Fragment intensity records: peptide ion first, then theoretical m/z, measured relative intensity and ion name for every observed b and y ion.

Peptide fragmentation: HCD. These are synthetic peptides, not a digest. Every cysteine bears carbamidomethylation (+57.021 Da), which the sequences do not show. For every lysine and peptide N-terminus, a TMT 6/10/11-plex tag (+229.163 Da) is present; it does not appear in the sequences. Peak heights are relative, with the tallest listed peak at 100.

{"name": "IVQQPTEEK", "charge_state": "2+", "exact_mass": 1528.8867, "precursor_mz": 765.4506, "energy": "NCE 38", "masses": [343.2543, 376.2757, 416.7343, 442.3227, 505.3183, 570.3813, 634.3609, 698.4398, 735.4086, 832.4614, 896.5403, 960.5200, 1025.5829, 1088.5785, 1154.6255, 1187.6470], "heights": [78, 33, 3, 51, 24, 54, 10, 53, 8, 100, 2, 17, 5, 15, 5, 22], "annotation": ["b1+", "y1+", "y5++", "b2+", "y2+", "b3+", "y3+", "b4+", "y4+", "y5+", "b6+", "y6+", "b7+", "y7+", "b8+", "y8+"]}

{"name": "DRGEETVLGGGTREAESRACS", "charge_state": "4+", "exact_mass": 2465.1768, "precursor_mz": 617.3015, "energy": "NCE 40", "masses": [106.0499, 251.1528, 266.0805, 279.6635, 337.1176, 344.1848, 345.1971, 408.7061, 459.2299, 493.2188, 508.7641, 519.9443, 562.9584, 565.3062, 580.2508, 586.6375, 593.8169, 622.3276, 629.6517, 640.7860, 650.8384, 658.6624, 669.2968, 687.3623, 701.3622, 708.0029, 709.2933, 725.8388, 775.3730, 780.3305, 816.4049, 825.8969, 890.4182, 909.3730, 917.4526, 987.4899, 1016.5210], "heights": [23, 32, 38, 7, 4, 40, 50, 70, 93, 28, 100, 9, 4, 45, 60, 6, 33, 30, 20, 5, 30, 17, 66, 8, 13, 4, 20, 50, 15, 39, 14, 11, 7, 29, 18, 5, 13], "annotation": ["y1+", "b2++", "y2+", "b3++", "y3+", "b4++", "b1+", "b5++", "b6++", "y4+", "b7++", "b13+++", "b14+++", "b8++", "y5+", "b15+++", "b9++", "b10++", "b16+++", "y12++", "b11++", "b17+++", "y13++", "b4+", "b12++", "y20+++", "y6+", "y14++", "y15++", "y7+", "b5+", "y16++", "y17++", "y8+", "b6+", "b17++", "b7+"]}

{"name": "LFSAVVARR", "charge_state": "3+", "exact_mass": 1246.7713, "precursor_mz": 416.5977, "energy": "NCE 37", "masses": [166.1137, 175.1190, 201.6322, 251.1664, 300.7007, 331.2201, 336.2192, 343.2543, 379.7352, 402.2572, 453.2694, 490.3227, 501.3256, 537.3371, 577.3547, 600.3940, 648.3918, 671.4311, 747.4603, 758.4631, 846.5287, 905.5316, 917.5658], "heights": [1, 81, 3, 9, 7, 4, 5, 46, 7, 19, 25, 50, 27, 6, 100, 9, 95, 7, 30, 12, 8, 11, 3], "annotation": ["y2++", "y1+", "y3++", "y4++", "y5++", "y2+", "y6++", "b1+", "y7++", "y3+", "y8++", "b2+", "y4+", "b8++", "b3+", "y5+", "b4+", "y6+", "b5+", "y7+", "b6+", "y8+", "b7+"]}

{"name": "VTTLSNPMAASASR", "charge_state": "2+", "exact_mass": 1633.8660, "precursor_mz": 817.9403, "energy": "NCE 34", "masses": [175.1190, 262.1510, 329.2386, 333.1881, 420.2201, 430.2863, 491.2572, 531.3340, 562.2944, 644.4180, 693.3348, 731.4501, 790.3876, 845.4930, 904.4305, 942.5458, 991.4626, 1073.5863, 1104.5466, 1144.6234, 1205.5942, 1215.6605, 1306.6420, 1460.7616], "heights": [36, 5, 100, 6, 7, 40, 10, 48, 11, 34, 4, 32, 55, 76, 21, 3, 45, 9, 20, 11, 23, 5, 60, 4], "annotation": ["y1+", "y2+", "b1+", "y3+", "y4+", "b2+", "y5+", "b3+", "y6+", "b4+", "y7+", "b5+", "y8+", "b6+", "y9+", "b7+", "y10+", "b8+", "y11+", "b9+", "y12+", "b10+", "y13+", "b13+"]}

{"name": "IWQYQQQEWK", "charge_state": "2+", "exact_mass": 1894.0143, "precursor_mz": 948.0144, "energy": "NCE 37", "masses": [343.2543, 376.2757, 529.3336, 562.3550, 657.3922, 691.3976, 819.4562, 820.4555, 947.5148, 948.5141, 1075.5734, 1076.5726, 1204.6312, 1238.6367, 1333.6738, 1366.6953, 1519.7532, 1552.7745], "heights": [100, 67, 45, 64, 67, 29, 27, 35, 76, 85, 17, 21, 12, 20, 15, 9, 3, 14], "annotation": ["b1+", "y1+", "b2+", "y2+", "b3+", "y3+", "y4+", "b4+", "y5+", "b5+", "y6+", "b6+", "b7+", "y7+", "b8+", "y8+", "b9+", "y9+"]}

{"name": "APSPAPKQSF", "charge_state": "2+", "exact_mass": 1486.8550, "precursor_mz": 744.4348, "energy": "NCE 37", "masses": [166.0863, 301.2073, 398.2601, 418.2474, 453.7660, 485.2921, 502.2923, 545.8083, 554.3500, 582.3448, 594.3347, 618.3793, 653.3820, 661.8953, 738.4348, 835.4875, 906.5247, 1003.5774, 1090.6094, 1187.6622], "heights": [1, 74, 5, 6, 2, 18, 12, 2, 11, 1, 9, 11, 23, 9, 5, 100, 11, 49, 14, 68], "annotation": ["y1+", "b1+", "b2+", "y5++", "y6++", "b3+", "y7++", "y8++", "b7++", "b4+", "y9++", "b8++", "b5+", "b9++", "y4+", "y5+", "y6+", "y7+", "y8+", "y9+"]}

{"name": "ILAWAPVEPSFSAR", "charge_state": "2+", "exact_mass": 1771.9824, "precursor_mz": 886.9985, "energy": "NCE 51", "masses": [175.1190, 246.1561, 333.1881, 343.2543, 456.3383, 480.2565, 527.3754, 567.2885, 664.3413, 713.4548, 784.4919, 989.5051, 1060.5422], "heights": [35, 6, 4, 100, 72, 4, 49, 1, 18, 12, 9, 2, 1], "annotation": ["y1+", "y2+", "y3+", "b1+", "b2+", "y4+", "b3+", "y5+", "y6+", "b4+", "b5+", "y9+", "y10+"]}